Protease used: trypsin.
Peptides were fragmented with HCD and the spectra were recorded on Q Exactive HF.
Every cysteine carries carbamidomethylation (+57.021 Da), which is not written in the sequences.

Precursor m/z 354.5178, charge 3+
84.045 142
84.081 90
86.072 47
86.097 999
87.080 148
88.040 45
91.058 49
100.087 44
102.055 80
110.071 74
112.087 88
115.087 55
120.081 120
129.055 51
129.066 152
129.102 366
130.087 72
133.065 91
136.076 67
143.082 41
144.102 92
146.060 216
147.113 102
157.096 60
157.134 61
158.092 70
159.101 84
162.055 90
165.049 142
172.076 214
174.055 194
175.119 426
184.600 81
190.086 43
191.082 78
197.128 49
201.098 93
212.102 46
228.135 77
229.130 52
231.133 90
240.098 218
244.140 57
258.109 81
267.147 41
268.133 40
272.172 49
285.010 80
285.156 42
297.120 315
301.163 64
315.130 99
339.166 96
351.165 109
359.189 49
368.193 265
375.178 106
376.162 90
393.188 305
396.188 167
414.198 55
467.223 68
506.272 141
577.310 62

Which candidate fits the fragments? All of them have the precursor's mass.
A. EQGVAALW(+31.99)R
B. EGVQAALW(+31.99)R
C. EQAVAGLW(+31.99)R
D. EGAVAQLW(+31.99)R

Answer: A, EQGVAALW(+31.99)R.

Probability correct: 0.90
Peak identities: 84.045 (immonium E-18), 86.097 (immonium L/I), 102.055 (a1), 112.087 (immonium R-17), 115.087 (internal AA-28), 129.102 (internal GV-28), 143.082 (internal AA), 157.096 (internal GV), 158.092 (y1-17), 175.119 (y1), 228.135 (internal GVA), 240.098 (b2-18), 258.109 (b2), 285.156 (internal QGV), 297.120 (b3-18), 315.130 (b3), 375.178 (y2-18), 376.162 (y2-17), 393.188 (y2), 396.188 (b4-18), 414.198 (b4), 467.223 (b5-18), 506.272 (y3), 577.310 (y4)